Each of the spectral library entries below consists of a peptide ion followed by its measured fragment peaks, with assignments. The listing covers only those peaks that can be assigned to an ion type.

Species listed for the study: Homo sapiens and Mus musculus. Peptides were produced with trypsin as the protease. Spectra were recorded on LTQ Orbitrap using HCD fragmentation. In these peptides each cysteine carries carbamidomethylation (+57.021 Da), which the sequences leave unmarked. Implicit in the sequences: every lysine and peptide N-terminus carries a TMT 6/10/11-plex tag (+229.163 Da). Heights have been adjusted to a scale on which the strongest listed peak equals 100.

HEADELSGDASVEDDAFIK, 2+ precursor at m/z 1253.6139
BEGIN PEAKS
110.071 ... 2.6 <imm. H>
120.080 ... 2.3 <imm. F>
230.170 ... 100.0 <tag ion>
245.076 ... 3.0 <int(DE)>
260.087 ... 1.8 <int(SGD)>
302.098 ... 2.5 <int(DDA)>
339.234 ... 19.8 <a1>
367.229 ... 36.9 <b1>
376.275 ... 49.9 <y1>
468.276 ... 8.8 <a2>
489.359 ... 23.6 <y2>
496.271 ... 33.9 <b2>
539.313 ... 2.9 <a3>
567.308 ... 12.0 <b3>
592.273 ... 4.6 <b9(2+)>
636.427 ... 13.1 <y3>
682.334 ... 59.8 <b4>
707.464 ... 26.1 <y4>
783.382 ... 13.1 <y13-NH3(2+)>
811.376 ... 35.0 <b5>
822.490 ... 12.1 <y5>
896.466 ... 6.2 <a6>
924.461 ... 14.3 <b6>
937.517 ... 5.4 <y6>
983.497 ... 2.5 <a7>
993.482 ... 4.4 <b7-H2O>
1011.492 ... 5.4 <b7>
1066.561 ... 3.9 <y7>
1068.513 ... 2.6 <b8>
1165.626 ... 2.2 <y8>
1183.540 ... 20.5 <b9>
1323.592 ... 3.7 <b11-H2O>
1323.697 ... 5.1 <y10>
1324.598 ... 4.0 <b11-H2O+i>
1341.608 ... 3.5 <b11>
1342.610 ... 3.8 <b11+i>
1582.771 ... 1.8 <y13>
1583.778 ... 2.5 <y13+i>
1799.773 ... 2.3 <b15>
1800.773 ... 3.6 <b15+i>
END PEAKS
Certainty: secure, 99%

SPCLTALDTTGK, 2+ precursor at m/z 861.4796
BEGIN PEAKS
230.095 ... 8.5 <int(PC-CO)>
230.170 ... 100.0 <tag ion>
258.090 ... 23.0 <int(PC)>
289.207 ... 24.5 <a1>
317.202 ... 36.1 <b1>
371.174 ... 10.8 <int(PCL)>
376.275 ... 19.3 <y1>
433.297 ... 16.7 <y2>
472.221 ... 3.6 <int(PCLT)>
534.345 ... 12.1 <y3>
543.258 ... 3.4 <int(PCLTA)>
546.290 ... 12.2 <a3>
574.285 ... 15.5 <b3>
635.391 ... 35.2 <y4>
659.373 ... 13.3 <a4>
687.369 ... 10.2 <b4>
750.418 ... 18.9 <y5>
760.421 ... 4.4 <a5>
770.405 ... 4.7 <b5-H2O>
788.415 ... 15.1 <b5>
831.456 ... 4.1 <a6>
841.440 ... 2.8 <b6-H2O>
859.452 ... 13.4 <b6>
863.502 ... 13.4 <y6>
934.539 ... 13.4 <y7>
972.536 ... 4.8 <b7>
1035.584 ... 12.1 <y8>
1087.562 ... 15.2 <b8>
1148.669 ... 5.3 <y9>
1405.750 ... 12.2 <y11>
END PEAKS
Certainty: secure, 99%

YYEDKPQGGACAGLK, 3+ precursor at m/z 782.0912
BEGIN PEAKS
136.075 ... 3.1 <imm. Y>
230.170 ... 100.0 <tag ion>
365.238 ... 14.4 <a1>
376.275 ... 14.1 <y1>
393.233 ... 18.1 <b1>
489.358 ... 2.1 <y2>
528.301 ... 2.8 <a2>
546.380 ... 7.6 <y3>
556.295 ... 5.2 <b2>
579.314 ... 2.0 <b5(2+)>
579.816 ... 2.4 <b5(2+)+i>
617.417 ... 7.0 <y4>
657.343 ... 2.0 <a3>
685.338 ... 3.3 <b3>
765.397 ... 2.6 <int(YEDK)>
777.446 ... 3.1 <y5>
800.364 ... 17.6 <b4>
905.504 ... 2.1 <y7>
962.527 ... 3.3 <y8>
1187.637 ... 5.3 <y10>
1188.641 ... 7.3 <y10+i>
END PEAKS
Certainty: secure, 99%